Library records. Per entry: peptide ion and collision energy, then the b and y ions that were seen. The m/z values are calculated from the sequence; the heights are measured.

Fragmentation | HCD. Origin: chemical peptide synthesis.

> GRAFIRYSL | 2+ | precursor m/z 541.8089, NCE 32
132.102 250 y1;
214.130 333 b2;
219.134 417 y2;
351.214 833 b6^2;
432.235 250 b4;
432.746 167 b7^2;
476.262 417 b8^2;
513.298 83 y8^2;
538.298 333 y4;
545.319 333 b5;
651.382 417 y5;
798.451 500 y6;
869.488 1000 y7

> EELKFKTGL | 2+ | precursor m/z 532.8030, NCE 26
132.102 230 y1;
189.123 260 y2;
259.092 660 b2;
290.171 250 y3;
347.218 110 y6^2;
372.177 120 b3;
403.760 760 y7^2;
418.266 360 y4;
438.745 100 b7^2;
467.256 350 b8^2;
468.282 200 y8^2;
565.334 1000 y5;
647.340 70 b5;
693.429 760 y6;
775.435 130 b6;
806.513 750 y7;
876.483 100 b7

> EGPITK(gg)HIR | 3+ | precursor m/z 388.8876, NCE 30
175.119 360 y1;
187.071 110 b2;
213.135 70 y3^2;
288.203 380 y2;
334.204 220 y4^2;
370.701 10 b6^2;
384.727 920 y5^2;
425.262 1000 y3;
441.269 360 y6^2;
489.796 300 y7^2;
518.307 100 y8^2;
667.400 180 y4;
768.448 410 y5;
881.532 100 y6

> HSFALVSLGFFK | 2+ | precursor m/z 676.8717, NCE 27
147.113 160 y1;
225.098 920 b2;
294.181 260 y2;
372.167 170 b3;
399.231 40 y7^2;
443.204 150 b4;
456.751 40 b9^2;
498.271 130 y4;
556.288 160 b5;
611.355 40 y5;
655.356 190 b6;
698.387 280 y6;
742.388 50 b7;
797.456 230 y7;
910.540 260 y8;
912.494 70 b9;
981.577 340 y9;
1059.562 180 b10;
1128.645 1000 y10;
1206.631 60 b11;
1215.677 760 y11

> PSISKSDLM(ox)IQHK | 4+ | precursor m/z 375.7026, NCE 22
147.113 89 y1;
185.092 71 b2;
257.155 18 b5^2;
284.172 89 y2;
298.176 36 b3;
329.836 36 y8^3;
336.679 36 y5^2;
358.185 71 b7^2;
385.208 54 b4;
393.221 125 y6^2;
401.545 36 y10^3;
412.230 54 y3;
414.727 143 b8^2;
439.239 1000 y11^3;
450.734 71 y7^2;
451.899 36 b12^3;
468.250 393 y12^3;
488.244 71 b9^2;
494.250 214 y8^2;
513.303 36 b5;
525.314 107 y4;
544.786 18 b10^2;
558.298 36 y9^2;
601.814 268 y10^2;
672.350 36 y5